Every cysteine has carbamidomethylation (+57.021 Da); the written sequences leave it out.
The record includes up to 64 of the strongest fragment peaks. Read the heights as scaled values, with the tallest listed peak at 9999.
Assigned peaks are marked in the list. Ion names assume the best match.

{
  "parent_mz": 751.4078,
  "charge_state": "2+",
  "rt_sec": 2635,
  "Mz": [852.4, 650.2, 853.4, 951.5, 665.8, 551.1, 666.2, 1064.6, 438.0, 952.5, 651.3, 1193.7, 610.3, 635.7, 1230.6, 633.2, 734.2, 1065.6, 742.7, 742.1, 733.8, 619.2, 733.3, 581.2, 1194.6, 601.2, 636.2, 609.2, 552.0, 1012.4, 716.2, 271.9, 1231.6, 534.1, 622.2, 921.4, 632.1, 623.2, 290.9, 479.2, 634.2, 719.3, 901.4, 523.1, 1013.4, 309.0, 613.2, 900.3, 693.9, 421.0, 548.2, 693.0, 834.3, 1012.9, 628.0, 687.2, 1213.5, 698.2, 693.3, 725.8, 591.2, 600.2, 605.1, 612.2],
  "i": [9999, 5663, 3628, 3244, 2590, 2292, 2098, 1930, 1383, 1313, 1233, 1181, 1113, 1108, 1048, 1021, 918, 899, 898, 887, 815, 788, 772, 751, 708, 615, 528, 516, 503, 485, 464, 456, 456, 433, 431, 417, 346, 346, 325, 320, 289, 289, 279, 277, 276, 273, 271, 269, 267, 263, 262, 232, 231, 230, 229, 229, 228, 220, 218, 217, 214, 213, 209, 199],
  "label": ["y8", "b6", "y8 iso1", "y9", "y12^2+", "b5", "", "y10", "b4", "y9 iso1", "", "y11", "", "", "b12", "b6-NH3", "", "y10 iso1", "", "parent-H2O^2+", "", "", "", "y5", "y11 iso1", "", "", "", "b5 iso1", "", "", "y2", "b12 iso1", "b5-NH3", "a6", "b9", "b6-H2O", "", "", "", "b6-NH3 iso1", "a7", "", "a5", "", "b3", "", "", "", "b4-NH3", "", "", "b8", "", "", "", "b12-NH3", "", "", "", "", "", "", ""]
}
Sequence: NGHEIVPSSPLVPR (confident)
Modified residues: none; Chemical formula: C66H108N20O20; Error: -2.5 ppm; Bonds covered: 8 of 13; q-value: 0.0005; Neutral mass: 1500.801 Da

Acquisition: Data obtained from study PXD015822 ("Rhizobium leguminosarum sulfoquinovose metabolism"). The sample was obtained from Rhizobium cf. leguminosarum. The sample: material: whole cell lysate; treatment: sulfoquinovose. Peptides were generated by digestion with trypsin. The mass spectrometer used was LTQ Orbitrap Elite, with CID as the fragmentation method. Expect fragment mass errors of up to 0.5 m/z.